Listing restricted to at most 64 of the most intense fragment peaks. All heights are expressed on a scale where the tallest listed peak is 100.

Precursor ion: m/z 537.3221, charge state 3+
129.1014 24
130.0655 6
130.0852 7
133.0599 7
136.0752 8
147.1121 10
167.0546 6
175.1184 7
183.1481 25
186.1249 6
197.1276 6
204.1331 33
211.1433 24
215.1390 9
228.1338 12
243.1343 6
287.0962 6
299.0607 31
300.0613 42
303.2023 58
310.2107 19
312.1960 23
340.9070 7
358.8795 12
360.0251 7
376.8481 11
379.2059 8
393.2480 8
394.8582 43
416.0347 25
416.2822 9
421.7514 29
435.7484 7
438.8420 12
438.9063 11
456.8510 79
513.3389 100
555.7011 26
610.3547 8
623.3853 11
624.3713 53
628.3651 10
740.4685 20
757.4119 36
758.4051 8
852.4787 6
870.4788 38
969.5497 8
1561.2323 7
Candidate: KKELEEIVQPIVGK
Confidence: confident, 99%
Chemical formula: C73H128N18O22
Share of listed intensity explained: 55%
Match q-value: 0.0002
Explained peaks:
129.1014 24 b2 2+
130.0655 6 n/a
130.0852 7 y1-NH3
133.0599 7 n/a
136.0752 8 n/a
147.1121 10 y1
167.0546 6 n/a
175.1184 7 n/a
183.1481 25 internal PI-CO
186.1249 6 y2-H2O
197.1276 6 n/a
204.1331 33 y2
211.1433 24 internal PI
215.1390 9 internal EL-CO
228.1338 12 internal VQ
243.1343 6 internal EL
287.0962 6 n/a
299.0607 31 n/a
300.0613 42 n/a
303.2023 58 y3
310.2107 19 internal PIV
312.1960 23 n/a
340.9070 7 n/a
358.8795 12 n/a
360.0251 7 n/a
376.8481 11 n/a
379.2059 8 b6 2+
393.2480 8 n/a
394.8582 43 n/a
416.0347 25 n/a
416.2822 9 y4
421.7514 29 n/a
435.7484 7 b7 2+
438.8420 12 n/a
438.9063 11 n/a
456.8510 79 n/a
513.3389 100 y5
555.7011 26 n/a
610.3547 8 b5-H2O
623.3853 11 n/a
624.3713 53 y6-NH3
628.3651 10 b5
740.4685 20 y7
757.4119 36 b6
758.4051 8 n/a
852.4787 6 b7-H2O
870.4788 38 b7
969.5497 8 b8
1561.2323 7 n/a

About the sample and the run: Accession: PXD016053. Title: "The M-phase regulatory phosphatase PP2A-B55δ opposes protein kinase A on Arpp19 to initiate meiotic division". Sample: Xenopus laevis. The study asks which phosphatase dephosphorylates Arpp19 at serine 109 to release Xenopus oocytes from prophase arrest in response to progesterone, and identifies PP2A-B55δ. Proteomic analysis by LC-MS/MS was used in support of this work. Proteins trypsin-digested overnight, desalted on ZipTip C18; nanoLC (50 cm PepMap C18, 98 min gradient) on Q Exactive Plus, full scan 70,000 resolution, HCD Top20 data-dependent MS/MS. The proteins underwent trypsin digestion. The spectra were recorded on Q Exactive Plus.